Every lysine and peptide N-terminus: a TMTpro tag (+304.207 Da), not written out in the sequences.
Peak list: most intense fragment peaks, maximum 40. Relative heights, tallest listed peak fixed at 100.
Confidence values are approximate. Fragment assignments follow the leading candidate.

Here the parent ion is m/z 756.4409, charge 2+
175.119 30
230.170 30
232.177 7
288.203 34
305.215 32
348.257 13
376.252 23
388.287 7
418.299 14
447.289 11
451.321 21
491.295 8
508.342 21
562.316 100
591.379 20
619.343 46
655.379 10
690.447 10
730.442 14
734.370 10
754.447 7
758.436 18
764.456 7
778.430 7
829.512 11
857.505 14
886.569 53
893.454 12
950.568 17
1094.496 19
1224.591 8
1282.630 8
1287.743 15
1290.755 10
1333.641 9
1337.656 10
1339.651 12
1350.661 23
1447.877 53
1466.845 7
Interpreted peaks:
y1	451.321
y2	508.342
y3	655.379
y4	754.447
y6	950.568
b1	376.252
b2	447.289
b3	562.316
b5	758.436
b6	857.505
y3-CH4SO	591.379
y4-CH4SO	690.447
y6-CH4SO	886.569
a1	348.257
a5	730.442
a6	829.512
whole tag	305.215
Peptide candidates:
- AADPVVM[Oxidation]GK (high)
Modified residues: oxidation on M7
Formula: C54[13C]14H116N12[15N]4O19S
Monoisotopic mass: 1510.8674 Da
Backbone bonds with an ion: 7 of 8
Neutral mass: 1510.867 Da
Specificity: one end was not made by the enzyme
Residues whose order the peaks leave open: P4-V5

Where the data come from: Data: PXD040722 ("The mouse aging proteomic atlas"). Taxon: Mus musculus. Conditions of this sample: strain: C57BL/6J; genotype: wild type; mixed in run: ages 6, 15, 24 and 30 months. The proteins were cleaved with trypsin. These spectra were measured on Orbitrap Fusion Lumos.